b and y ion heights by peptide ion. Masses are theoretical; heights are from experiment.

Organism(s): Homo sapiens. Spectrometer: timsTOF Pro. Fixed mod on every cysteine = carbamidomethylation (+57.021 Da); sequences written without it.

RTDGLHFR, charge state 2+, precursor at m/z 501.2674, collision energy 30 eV
<peaks>
373.183 : 71 <b3+>
430.204 : 41 <b4+>
459.246 : 49 <y3+>
543.289 : 37 <b5+>
629.352 : 100 <y5+>
680.347 : 48 <b6+>
744.379 : 72 <y6+>
827.416 : 43 <b7+>
845.426 : 36 <y7+>
</peaks>

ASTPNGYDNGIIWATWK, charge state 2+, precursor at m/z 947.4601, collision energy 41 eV
<peaks>
505.277 : 100 <y4+>
691.356 : 64 <y5+>
804.440 : 37 <y6+>
806.332 : 50 <b8+>
974.546 : 46 <y8+>
977.396 : 61 <b10+>
1088.589 : 48 <y9+>
1203.616 : 39 <y10+>
1366.679 : 42 <y11+>
</peaks>

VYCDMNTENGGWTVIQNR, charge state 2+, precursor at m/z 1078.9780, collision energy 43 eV
<peaks>
289.162 : 100 <y2+>
417.220 : 41 <y3+>
423.170 : 34 <b3+>
530.305 : 82 <y4+>
538.197 : 42 <b4+>
629.373 : 76 <y5+>
669.237 : 35 <b5+>
730.421 : 51 <y6+>
783.280 : 65 <b6+>
884.328 : 47 <b7+>
916.500 : 69 <y7+>
973.521 : 23 <y8+>
1013.370 : 30 <b8+>
1030.543 : 24 <y9+>
1127.413 : 8 <b9+>
1144.586 : 52 <y10+>
1184.435 : 6 <b10+>
1241.456 : 11 <b11+>
1273.628 : 28 <y11+>
1374.676 : 10 <y12+>
1427.536 : 21 <b12+>
1488.719 : 56 <y13+>
1528.583 : 16 <b13+>
1627.652 : 36 <b14+>
</peaks>

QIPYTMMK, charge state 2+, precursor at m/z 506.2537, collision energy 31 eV
<peaks>
242.150 : 23 <b2+>
278.153 : 45 <y2+>
409.194 : 23 <y3+>
510.241 : 42 <y4+>
673.305 : 42 <y5+>
770.358 : 100 <y6+>
</peaks>

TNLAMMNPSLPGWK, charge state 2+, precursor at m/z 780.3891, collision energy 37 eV
<peaks>
329.182 : 100 <b3+>
400.219 : 50 <b4+>
487.266 : 69 <y4+>
531.260 : 90 <b5+>
600.350 : 18 <y5+>
662.300 : 37 <b6+>
687.382 : 52 <y6+>
776.343 : 61 <b7+>
784.435 : 96 <y7+>
898.478 : 59 <y8+>
960.428 : 61 <b9+>
1029.519 : 70 <y9+>
1073.512 : 71 <b10+>
1160.559 : 34 <y10+>
1227.586 : 56 <b12+>
1231.596 : 51 <y11+>
</peaks>

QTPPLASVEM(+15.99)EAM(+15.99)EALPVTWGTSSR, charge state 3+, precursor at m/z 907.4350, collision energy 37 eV
<peaks>
652.336 : 100 <y12++>
794.379 : 86 <y7+>
893.448 : 46 <y8+>
1149.043 : 61 <y21++>
1197.569 : 46 <y22++>
</peaks>

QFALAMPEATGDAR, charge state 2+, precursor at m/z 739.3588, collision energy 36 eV
<peaks>
246.156 : 100 <y2+>
347.171 : 65 <b3+>
361.183 : 59 <y3+>
418.204 : 71 <y4+>
531.293 : 68 <b5+>
590.289 : 73 <y6+>
662.333 : 55 <b6+>
719.332 : 54 <y7+>
816.385 : 54 <y8+>
947.425 : 48 <y9+>
1018.462 : 66 <y10+>
1060.513 : 13 <b10+>
1131.546 : 34 <y11+>
1202.583 : 58 <y12+>
</peaks>

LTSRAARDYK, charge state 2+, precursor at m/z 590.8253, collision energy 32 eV
<peaks>
302.171 : 64 <b3+>
581.304 : 29 <y4+>
652.341 : 72 <y5+>
871.474 : 61 <b8+>
879.480 : 26 <y7+>
966.512 : 100 <y8+>
1067.559 : 14 <y9+>
</peaks>

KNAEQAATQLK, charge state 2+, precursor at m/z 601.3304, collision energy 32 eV
<peaks>
314.182 : 43 <b3+>
388.255 : 53 <y3+>
489.303 : 64 <y4+>
560.340 : 100 <y5+>
571.283 : 31 <b5+>
631.377 : 52 <y6+>
642.321 : 39 <b6+>
814.405 : 20 <b8+>
888.479 : 34 <y8+>
959.516 : 41 <y9+>
1055.548 : 40 <b10+>
1073.559 : 42 <y10+>
</peaks>

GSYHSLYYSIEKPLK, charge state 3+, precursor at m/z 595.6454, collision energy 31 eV
<peaks>
260.197 : 34 <y2+>
357.250 : 57 <y3+>
364.239 : 47 <y6++>
445.183 : 24 <b4+>
485.345 : 28 <y4+>
532.215 : 35 <b5+>
570.819 : 48 <y9++>
614.387 : 26 <y5+>
627.361 : 33 <y10++>
645.299 : 100 <b6+>
727.471 : 23 <y6+>
739.406 : 44 <y12++>
763.370 : 36 <b13++>
808.362 : 18 <b7+>
814.503 : 46 <y7+>
971.426 : 31 <b8+>
977.567 : 16 <y8+>
1140.630 : 12 <y9+>
1253.714 : 9 <y10+>
</peaks>

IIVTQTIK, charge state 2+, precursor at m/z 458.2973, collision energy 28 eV
<peaks>
361.245 : 25 <y3+>
489.303 : 12 <y4+>
590.351 : 41 <y5+>
689.419 : 100 <y6+>
802.503 : 59 <y7+>
</peaks>